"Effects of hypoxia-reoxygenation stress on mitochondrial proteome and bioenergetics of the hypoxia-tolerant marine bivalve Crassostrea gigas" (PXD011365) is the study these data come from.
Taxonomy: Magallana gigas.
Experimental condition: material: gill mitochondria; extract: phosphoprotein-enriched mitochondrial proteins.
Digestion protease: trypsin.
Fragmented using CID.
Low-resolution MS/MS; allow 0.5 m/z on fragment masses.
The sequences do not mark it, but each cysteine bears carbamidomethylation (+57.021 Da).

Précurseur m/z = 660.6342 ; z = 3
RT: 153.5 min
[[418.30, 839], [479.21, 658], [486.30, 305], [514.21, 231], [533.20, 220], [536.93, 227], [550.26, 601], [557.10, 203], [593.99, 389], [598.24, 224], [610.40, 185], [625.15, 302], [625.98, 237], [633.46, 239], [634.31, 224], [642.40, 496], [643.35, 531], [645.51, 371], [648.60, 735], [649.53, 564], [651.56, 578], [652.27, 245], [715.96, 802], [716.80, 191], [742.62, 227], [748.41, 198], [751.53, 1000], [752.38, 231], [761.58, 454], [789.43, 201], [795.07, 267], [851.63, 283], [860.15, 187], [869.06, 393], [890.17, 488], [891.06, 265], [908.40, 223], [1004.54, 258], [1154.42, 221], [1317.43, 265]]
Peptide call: NEGPSLYFMDYLASMNK (confident, 99%)
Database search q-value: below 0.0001
Order taken from the database: N1-E2, G3-S5, M9-D10, M15-K17
Fragment assignments: 479.21 y4 | 533.20 y5-NH3 | 536.93 y9²⁺ | 550.26 y5 | 598.24 b6 | 610.40 y10²⁺ | 715.96 b12²⁺ | 748.41 y12²⁺ | 751.53 b13²⁺ | 761.58 b7 | 795.07 b14²⁺ | 851.63 b15-H2O²⁺ | 860.15 y15-H2O²⁺ or b15²⁺ | 869.06 y15²⁺ | 908.40 b8 | 1154.42 b10 | 1317.43 b11